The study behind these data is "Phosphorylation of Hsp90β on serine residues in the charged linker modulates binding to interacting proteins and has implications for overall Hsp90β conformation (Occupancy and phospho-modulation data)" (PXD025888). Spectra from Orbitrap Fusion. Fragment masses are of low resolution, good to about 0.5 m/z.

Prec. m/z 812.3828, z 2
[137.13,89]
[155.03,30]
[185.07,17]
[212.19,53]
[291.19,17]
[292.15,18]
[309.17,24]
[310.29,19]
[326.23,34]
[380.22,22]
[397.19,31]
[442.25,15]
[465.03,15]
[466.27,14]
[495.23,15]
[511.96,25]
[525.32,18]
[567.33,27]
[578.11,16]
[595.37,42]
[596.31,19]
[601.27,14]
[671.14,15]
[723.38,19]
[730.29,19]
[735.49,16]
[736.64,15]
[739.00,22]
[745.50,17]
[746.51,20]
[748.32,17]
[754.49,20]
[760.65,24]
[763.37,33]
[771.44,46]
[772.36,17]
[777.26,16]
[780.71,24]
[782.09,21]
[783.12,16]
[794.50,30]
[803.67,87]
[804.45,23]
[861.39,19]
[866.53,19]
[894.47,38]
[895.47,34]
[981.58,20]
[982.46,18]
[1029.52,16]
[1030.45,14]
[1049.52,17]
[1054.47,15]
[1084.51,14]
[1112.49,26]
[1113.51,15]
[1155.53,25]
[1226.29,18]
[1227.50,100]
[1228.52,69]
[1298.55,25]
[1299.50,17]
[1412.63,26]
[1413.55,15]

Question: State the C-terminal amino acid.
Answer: Lysine [K].

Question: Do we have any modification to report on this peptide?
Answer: Yes - a heavy SILAC label on R3 and a heavy SILAC label on K15.

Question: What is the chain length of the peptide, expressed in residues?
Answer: A total of 15 residues.

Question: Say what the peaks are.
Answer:
* 155.03 = y1+ +K(+8.01)
* 212.19 = y2+ +G
* 326.23 = y3+ +N
* 397.19 = y4+ +A
* 730.29 = y7+ +SMD
* 861.39 = y8+ +M
* 1029.52 = y10+ +PA
* 466.27 = b4+
* 595.37 = b5+ +E
* 763.37 = b7+ +PA
* 894.47 = b8+ +M
* 981.58 = b9+ +S
* 1112.49 = b10+ +M
* 1227.50 = b11+ +D
* 1298.55 = b12+ +A
* 1412.63 = b13+ +N
* 137.13 = y1-H2O+
* 380.22 = y4-NH3+
* 495.23 = y5-NH3+
* 567.33 = a5+
* 1084.51 = a10+
* 309.17 = a3+ or y3-NH3+
* 803.67 = parent-H2O++
* 596.31 = b5+ iso1
* 1113.51 = b10+ iso1
* 1228.52 = b11+ iso1
* 1299.50 = b12+ iso1
* 1413.55 = b13+ iso1

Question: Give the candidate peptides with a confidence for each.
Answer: LGR(+10.01)EEPAMSMDANGK(+8.01) (0.99)

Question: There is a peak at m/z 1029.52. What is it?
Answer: The annotation at m/z 1029.52 is y10+, which stands for the last 10 residues (PAMSMDANGK), charge 1+.

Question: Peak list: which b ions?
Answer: b4, b5, b7, b8, b9, b10, b11, b12 and b13.

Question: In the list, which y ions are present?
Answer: y1, y2, y3, y4, y7, y8 and y10.

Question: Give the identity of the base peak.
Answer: The peak at m/z 1227.50 is the ion b11+, which here means the first 11 residues (LGREEPAMSMD), charge 1+.